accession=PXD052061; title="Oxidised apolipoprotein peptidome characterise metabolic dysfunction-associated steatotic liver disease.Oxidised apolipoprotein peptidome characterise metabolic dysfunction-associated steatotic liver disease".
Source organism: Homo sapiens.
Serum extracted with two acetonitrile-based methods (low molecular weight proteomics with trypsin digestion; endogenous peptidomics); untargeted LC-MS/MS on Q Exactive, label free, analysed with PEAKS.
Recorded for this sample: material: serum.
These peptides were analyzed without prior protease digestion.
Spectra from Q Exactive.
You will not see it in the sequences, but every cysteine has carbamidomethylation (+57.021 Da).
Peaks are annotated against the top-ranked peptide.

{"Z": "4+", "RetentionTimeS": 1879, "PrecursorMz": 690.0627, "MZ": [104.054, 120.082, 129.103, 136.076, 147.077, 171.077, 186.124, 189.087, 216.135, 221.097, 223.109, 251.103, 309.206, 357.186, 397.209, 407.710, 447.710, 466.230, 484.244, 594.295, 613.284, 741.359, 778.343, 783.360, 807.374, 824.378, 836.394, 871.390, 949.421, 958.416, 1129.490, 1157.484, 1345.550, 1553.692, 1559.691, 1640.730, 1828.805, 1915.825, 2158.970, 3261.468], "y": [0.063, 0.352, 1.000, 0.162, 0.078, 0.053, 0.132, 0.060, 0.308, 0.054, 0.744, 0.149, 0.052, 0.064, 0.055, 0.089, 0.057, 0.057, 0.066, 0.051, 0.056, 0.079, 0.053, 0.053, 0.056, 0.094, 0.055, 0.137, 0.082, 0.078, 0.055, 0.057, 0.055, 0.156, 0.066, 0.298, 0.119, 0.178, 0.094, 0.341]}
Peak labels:
| m/z | ion |
|---|---|
| 120.082 | imm. F |
| 136.076 | imm. Y |
| 171.077 | int(TS-H2O) |
| 189.087 | int(TS) |
| 216.135 | int(SK) |
| 223.109 | a2+ |
| 251.103 | b2+ |
| 397.209 | y3+ |
| 466.230 | b4+ |
| 484.244 | y4+ |
| 594.295 | b5+ |
| 613.284 | y5+ |
| 741.359 | b6+ |
| 807.374 | y21+++ |
| 871.390 | y15++ |
| 949.421 | y17-H2O++ |
| 958.416 | y17++ |
| 1553.692 | y13+ |
| 1640.730 | y14+ |
| 1828.805 | y16+ |
| 1915.825 | y17+ |
Sequence: SYSKQFTSSTSYNRGDSTFESKSY (99%)
Modified residues: none
Chemical formula: C119H173N31O45
Monoisotopic mass: 2756.2202 Da
From protein: Fibrinogen alpha chain (FGA, P02671)
Observed mass: 2756.222 Da